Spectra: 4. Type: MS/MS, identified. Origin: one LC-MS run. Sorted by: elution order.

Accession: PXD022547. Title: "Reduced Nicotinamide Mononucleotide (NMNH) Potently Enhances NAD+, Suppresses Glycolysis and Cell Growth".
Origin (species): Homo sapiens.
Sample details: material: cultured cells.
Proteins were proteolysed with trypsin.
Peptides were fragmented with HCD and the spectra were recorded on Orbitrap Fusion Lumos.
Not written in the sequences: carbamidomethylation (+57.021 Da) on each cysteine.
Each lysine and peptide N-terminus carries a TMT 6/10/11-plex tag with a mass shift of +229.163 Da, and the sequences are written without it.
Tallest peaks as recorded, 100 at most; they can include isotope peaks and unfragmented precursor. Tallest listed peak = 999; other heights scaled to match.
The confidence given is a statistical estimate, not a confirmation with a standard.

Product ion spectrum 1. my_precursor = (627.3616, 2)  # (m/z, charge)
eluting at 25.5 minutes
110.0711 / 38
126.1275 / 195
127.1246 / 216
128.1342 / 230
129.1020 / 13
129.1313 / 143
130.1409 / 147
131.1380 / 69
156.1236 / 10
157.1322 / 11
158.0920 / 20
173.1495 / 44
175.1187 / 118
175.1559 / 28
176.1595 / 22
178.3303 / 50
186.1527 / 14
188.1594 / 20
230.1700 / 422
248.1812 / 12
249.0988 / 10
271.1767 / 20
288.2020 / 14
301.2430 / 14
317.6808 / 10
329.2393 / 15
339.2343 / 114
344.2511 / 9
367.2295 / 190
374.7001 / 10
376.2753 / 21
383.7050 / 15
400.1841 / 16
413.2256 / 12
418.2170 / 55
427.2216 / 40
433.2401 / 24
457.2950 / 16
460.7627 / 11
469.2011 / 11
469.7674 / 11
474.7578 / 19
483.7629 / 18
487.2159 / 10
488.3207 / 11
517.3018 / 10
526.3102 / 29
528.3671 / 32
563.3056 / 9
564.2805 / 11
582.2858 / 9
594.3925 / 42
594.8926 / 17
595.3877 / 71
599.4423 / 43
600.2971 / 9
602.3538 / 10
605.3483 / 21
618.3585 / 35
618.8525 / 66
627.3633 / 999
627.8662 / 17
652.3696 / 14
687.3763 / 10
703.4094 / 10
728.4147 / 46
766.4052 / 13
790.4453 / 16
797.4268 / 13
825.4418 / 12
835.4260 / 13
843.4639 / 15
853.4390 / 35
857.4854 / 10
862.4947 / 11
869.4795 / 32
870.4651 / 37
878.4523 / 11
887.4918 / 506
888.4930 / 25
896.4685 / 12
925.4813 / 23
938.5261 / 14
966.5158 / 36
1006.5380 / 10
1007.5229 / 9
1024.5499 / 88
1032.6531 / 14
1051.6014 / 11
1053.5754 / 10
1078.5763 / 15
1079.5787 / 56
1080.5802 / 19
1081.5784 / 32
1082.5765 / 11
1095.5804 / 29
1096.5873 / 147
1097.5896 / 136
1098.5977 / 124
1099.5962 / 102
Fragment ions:
m/z 175.1187: y1
m/z 288.2020: y2
m/z 488.3207: y4
m/z 602.3538: y5
m/z 703.4094: y6
m/z 790.4453: y7
m/z 887.4918: y8
m/z 367.2295: b1
m/z 652.3696: b4
m/z 766.4052: b5
m/z 383.7050: b5(2+)
m/z 853.4390: b6
m/z 427.2216: b6(2+)
m/z 966.5158: b7
m/z 483.7629: b7(2+)
m/z 158.0920: y1-NH3
m/z 271.1767: y2-NH3
m/z 869.4795: y8-H2O
m/z 870.4651: y8-NH3
m/z 317.6808: b4-H2O(2+)
m/z 374.7001: b5-H2O(2+)
m/z 835.4260: b6-H2O
m/z 418.2170: b6-H2O(2+)
m/z 474.7578: b7-H2O(2+)
m/z 339.2343: a1
m/z 825.4418: a6
m/z 938.5261: a7
m/z 618.3585: precursor-H2O(2+)
m/z 618.8525: precursor-NH3(2+)
m/z 627.3633: precursor(2+)
m/z 400.1841: int PSTN
m/z 487.2159: int PSTNS
m/z 600.2971: int PSTNSL
m/z 110.0711: imm H
m/z 230.1700: whole tag
m/z 126.1275: reporter
m/z 127.1246: reporter
m/z 128.1342: reporter
m/z 129.1313: reporter
m/z 130.1409: reporter
m/z 131.1380: reporter
m/z 627.8662: precursor(2+) 13C
m/z 888.4930: y8 13C
Best candidate: HPSTNSLLR
Confidence: 99%

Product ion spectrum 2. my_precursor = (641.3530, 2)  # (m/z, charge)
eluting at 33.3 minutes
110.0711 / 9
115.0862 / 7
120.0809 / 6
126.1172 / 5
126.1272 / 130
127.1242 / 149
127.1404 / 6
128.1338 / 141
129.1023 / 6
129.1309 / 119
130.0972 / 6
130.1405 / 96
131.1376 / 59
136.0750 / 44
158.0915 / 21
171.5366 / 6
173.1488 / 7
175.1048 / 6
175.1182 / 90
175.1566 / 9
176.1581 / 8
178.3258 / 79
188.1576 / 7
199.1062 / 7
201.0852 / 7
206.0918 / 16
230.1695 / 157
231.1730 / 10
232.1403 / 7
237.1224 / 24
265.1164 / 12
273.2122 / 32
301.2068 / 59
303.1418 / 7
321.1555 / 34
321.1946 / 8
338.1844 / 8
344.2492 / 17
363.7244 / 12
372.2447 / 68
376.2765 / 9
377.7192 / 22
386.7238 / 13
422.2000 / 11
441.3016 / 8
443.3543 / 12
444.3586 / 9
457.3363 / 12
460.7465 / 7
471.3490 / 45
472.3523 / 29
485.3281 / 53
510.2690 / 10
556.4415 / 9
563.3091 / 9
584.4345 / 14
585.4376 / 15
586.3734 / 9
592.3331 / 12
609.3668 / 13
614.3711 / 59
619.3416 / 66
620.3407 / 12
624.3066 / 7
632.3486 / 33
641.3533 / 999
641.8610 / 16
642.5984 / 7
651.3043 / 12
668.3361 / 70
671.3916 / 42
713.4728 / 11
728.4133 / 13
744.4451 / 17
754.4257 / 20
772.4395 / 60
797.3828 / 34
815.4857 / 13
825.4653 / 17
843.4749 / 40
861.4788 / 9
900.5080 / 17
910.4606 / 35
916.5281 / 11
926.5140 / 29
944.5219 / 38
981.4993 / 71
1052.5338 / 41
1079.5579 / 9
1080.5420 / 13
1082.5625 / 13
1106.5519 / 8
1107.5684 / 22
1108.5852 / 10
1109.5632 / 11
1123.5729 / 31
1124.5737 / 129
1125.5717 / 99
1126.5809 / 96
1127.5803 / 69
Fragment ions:
m/z 175.1182: y1
m/z 338.1844: y2
m/z 510.2690: y4
m/z 668.3361: y6
m/z 797.3828: y7
m/z 910.4606: y8
m/z 981.4993: y9
m/z 301.2068: b1
m/z 372.2447: b2
m/z 485.3281: b3
m/z 614.3711: b4
m/z 671.3916: b5
m/z 772.4395: b6
m/z 843.4749: b7
m/z 944.5219: b8
m/z 158.0915: y1-NH3
m/z 321.1555: y2-NH3
m/z 422.2000: y3-NH3
m/z 651.3043: y6-NH3
m/z 754.4257: b6-H2O
m/z 825.4653: b7-H2O
m/z 926.5140: b8-H2O
m/z 273.2122: a1
m/z 344.2492: a2
m/z 457.3363: a3
m/z 586.3734: a4
m/z 744.4451: a6
m/z 815.4857: a7
m/z 916.5281: a8
m/z 632.3486: precursor-H2O(2+)
m/z 641.3533: precursor(2+)
m/z 237.1224: int TY-CO
m/z 265.1164: int TY
m/z 136.0750: imm Y
m/z 230.1695: whole tag
m/z 126.1172: reporter
m/z 126.1272: reporter
m/z 127.1242: reporter
m/z 128.1338: reporter
m/z 129.1309: reporter
m/z 130.1405: reporter
m/z 131.1376: reporter
m/z 231.1730: whole tag 13C
m/z 641.8610: precursor(2+) 13C
Best candidate: AALEGTATYR
Confidence: 99%

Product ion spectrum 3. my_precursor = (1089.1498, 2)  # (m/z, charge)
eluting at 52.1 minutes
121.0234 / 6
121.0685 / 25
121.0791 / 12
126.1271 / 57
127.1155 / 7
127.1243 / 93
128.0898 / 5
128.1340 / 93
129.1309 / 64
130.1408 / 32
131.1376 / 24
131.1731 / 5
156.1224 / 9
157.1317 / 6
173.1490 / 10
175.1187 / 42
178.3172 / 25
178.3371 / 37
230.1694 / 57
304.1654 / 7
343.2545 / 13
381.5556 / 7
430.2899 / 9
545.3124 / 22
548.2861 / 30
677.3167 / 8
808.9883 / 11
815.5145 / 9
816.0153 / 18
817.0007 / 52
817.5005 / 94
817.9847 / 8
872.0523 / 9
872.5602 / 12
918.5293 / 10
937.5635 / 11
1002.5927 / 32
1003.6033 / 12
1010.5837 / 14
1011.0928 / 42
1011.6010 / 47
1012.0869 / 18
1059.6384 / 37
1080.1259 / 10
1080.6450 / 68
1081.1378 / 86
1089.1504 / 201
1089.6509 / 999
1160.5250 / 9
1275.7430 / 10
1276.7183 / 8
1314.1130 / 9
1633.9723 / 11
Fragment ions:
m/z 175.1187: y1
m/z 304.1654: y2
m/z 548.2861: y4
m/z 677.3167: y5
m/z 1275.7430: y9
m/z 817.0007: y10(2+)
m/z 343.2545: b1
m/z 430.2899: b2
m/z 545.3124: b3
m/z 815.5145: b9(2+)
m/z 872.0523: b10(2+)
m/z 937.5635: b11(2+)
m/z 1080.1259: precursor-H2O(2+)
m/z 1080.6450: precursor-NH3(2+)
m/z 1089.1504: precursor(2+)
m/z 230.1694: whole tag
m/z 126.1271: reporter
m/z 127.1243: reporter
m/z 128.1340: reporter
m/z 129.1309: reporter
m/z 130.1408: reporter
m/z 131.1376: reporter
m/z 816.0153: b9(2+) 13C
m/z 817.5005: y10(2+) 13C
m/z 872.5602: b10(2+) 13C
m/z 1081.1378: precursor-NH3(2+) 13C
Best candidate: LSDKGLKAELMER
Confidence: 99%

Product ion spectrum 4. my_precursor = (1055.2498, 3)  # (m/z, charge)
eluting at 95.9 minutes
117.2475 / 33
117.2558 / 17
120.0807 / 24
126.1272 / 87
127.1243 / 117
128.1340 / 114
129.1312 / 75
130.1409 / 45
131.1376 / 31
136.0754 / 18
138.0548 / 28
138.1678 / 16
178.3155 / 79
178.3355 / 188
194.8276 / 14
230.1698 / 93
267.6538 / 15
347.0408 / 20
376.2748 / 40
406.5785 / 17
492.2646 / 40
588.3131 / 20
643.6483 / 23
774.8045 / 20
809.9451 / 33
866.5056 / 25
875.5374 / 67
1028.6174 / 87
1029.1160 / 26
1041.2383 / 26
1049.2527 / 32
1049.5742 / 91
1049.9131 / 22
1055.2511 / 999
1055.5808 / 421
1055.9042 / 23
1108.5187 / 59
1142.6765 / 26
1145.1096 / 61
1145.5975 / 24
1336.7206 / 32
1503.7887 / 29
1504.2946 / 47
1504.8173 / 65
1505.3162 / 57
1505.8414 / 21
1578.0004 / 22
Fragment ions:
m/z 376.2748: y1
m/z 875.5374: y6
m/z 1028.6174: y14(2+)
m/z 1142.6765: y16(2+)
m/z 492.2646: b2
m/z 1108.5187: b7
m/z 1145.1096: b15(2+)
m/z 1049.2527: precursor-H2O(3+)
m/z 1049.5742: precursor-NH3(3+)
m/z 1055.2511: precursor(3+)
m/z 120.0807: imm F
m/z 230.1698: whole tag
m/z 126.1272: reporter
m/z 127.1243: reporter
m/z 128.1340: reporter
m/z 129.1312: reporter
m/z 130.1409: reporter
m/z 131.1376: reporter
m/z 1029.1160: y14(2+) 13C
m/z 1049.9131: precursor-NH3(3+) 13C
m/z 1055.5808: precursor(3+) 13C
Best candidate: FDECVLDKLGWVRPDLGELSK
Confidence: 90%